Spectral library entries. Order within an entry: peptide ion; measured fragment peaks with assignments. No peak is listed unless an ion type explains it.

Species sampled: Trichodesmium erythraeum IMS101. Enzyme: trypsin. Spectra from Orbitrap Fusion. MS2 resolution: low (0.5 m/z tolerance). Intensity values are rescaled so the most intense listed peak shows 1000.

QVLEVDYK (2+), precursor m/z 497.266
{129.06, 330} <y1-H2O>
{136.02, 333} <immonium Y>
{147.04, 423} <y1>
{200.08, 477} <a2>
{210.09, 308} <b2-H2O>
{310.09, 1000} <y2>
{323.13, 164} <b3-H2O>
{425.12, 411} <y3>
{452.20, 241} <b4-H2O>
{524.16, 374} <y4>
{525.16, 152} <y4 13C>
{569.21, 143} <b5>
{653.23, 437} <y5>
{654.23, 131} <y5 13C>
{666.27, 588} <b6-H2O>
{766.33, 491} <y6>
{767.28, 286} <y6 13C>
Confidence: almost certain, 99%

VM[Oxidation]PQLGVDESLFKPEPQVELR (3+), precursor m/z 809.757
{175.12, 140} <y1>
{247.03, 177} <b2>
{288.18, 169} <y2>
{741.34, 252} <y6 or b7>
{786.21, 194} <y13^2>
{922.42, 269} <y16^2>
{967.47, 1000} <y8>
{968.42, 577} <y8 13C>
{978.88, 234} <y17^2>
{1091.48, 292} <y19^2>
{1095.46, 284} <y9>
{1096.51, 160} <y9 13C>
{1242.55, 180} <y10>
Confidence: almost certain, 99%